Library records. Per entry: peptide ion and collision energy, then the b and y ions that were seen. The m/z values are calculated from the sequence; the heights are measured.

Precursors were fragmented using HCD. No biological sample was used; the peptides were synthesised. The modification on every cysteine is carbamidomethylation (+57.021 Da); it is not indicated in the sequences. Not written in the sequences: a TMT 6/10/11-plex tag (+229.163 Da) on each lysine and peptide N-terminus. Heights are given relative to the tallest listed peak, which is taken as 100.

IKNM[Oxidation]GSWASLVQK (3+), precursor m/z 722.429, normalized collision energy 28
mz:252.671; relInt:3; annotation:y2++
mz:302.205; relInt:6; annotation:y3++
mz:343.254; relInt:9; annotation:b1
mz:350.760; relInt:4; annotation:b2++
mz:376.276; relInt:49; annotation:y1
mz:407.781; relInt:5; annotation:b3++
mz:481.299; relInt:8; annotation:b4++
mz:504.334; relInt:100; annotation:y2
mz:509.810; relInt:8; annotation:b5++
mz:553.326; relInt:32; annotation:b6++
mz:603.403; relInt:79; annotation:y3
mz:646.365; relInt:51; annotation:b7++
mz:681.884; relInt:87; annotation:b8++
mz:725.400; relInt:72; annotation:b9++
mz:781.942; relInt:49; annotation:b10++
mz:803.519; relInt:58; annotation:y5
mz:831.476; relInt:49; annotation:b11++
mz:874.556; relInt:26; annotation:y6
mz:912.016; relInt:7; annotation:y12++
mz:1060.635; relInt:6; annotation:y7

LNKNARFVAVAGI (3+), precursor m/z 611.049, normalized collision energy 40
mz:132.102; relInt:51; annotation:y1
mz:189.123; relInt:69; annotation:y2
mz:260.160; relInt:11; annotation:y3
mz:343.254; relInt:12; annotation:b1
mz:407.781; relInt:6; annotation:b3++
mz:457.297; relInt:5; annotation:b2
mz:464.803; relInt:10; annotation:b4++
mz:500.321; relInt:10; annotation:b5++
mz:578.372; relInt:13; annotation:b6++
mz:651.906; relInt:14; annotation:b7++
mz:701.440; relInt:48; annotation:b8++
mz:736.959; relInt:100; annotation:b9++
mz:744.946; relInt:11; annotation:y12++
mz:786.493; relInt:39; annotation:b10++
mz:822.011; relInt:16; annotation:b11++
mz:850.522; relInt:11; annotation:b12++
mz:903.541; relInt:1; annotation:y9
mz:928.598; relInt:1; annotation:b4
mz:999.635; relInt:1; annotation:b5
mz:1017.584; relInt:2; annotation:y10
mz:1472.910; relInt:1; annotation:b9

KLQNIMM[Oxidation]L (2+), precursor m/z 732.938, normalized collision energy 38
mz:279.137; relInt:9; annotation:y2
mz:410.178; relInt:4; annotation:y3
mz:471.810; relInt:100; annotation:b4++
mz:528.352; relInt:76; annotation:b5++
mz:587.428; relInt:10; annotation:b1
mz:593.873; relInt:56; annotation:b6++
mz:667.390; relInt:5; annotation:b7++
mz:700.512; relInt:3; annotation:b2
mz:828.571; relInt:5; annotation:b3
mz:942.614; relInt:16; annotation:b4
mz:1055.698; relInt:6; annotation:b5
mz:1186.738; relInt:2; annotation:b6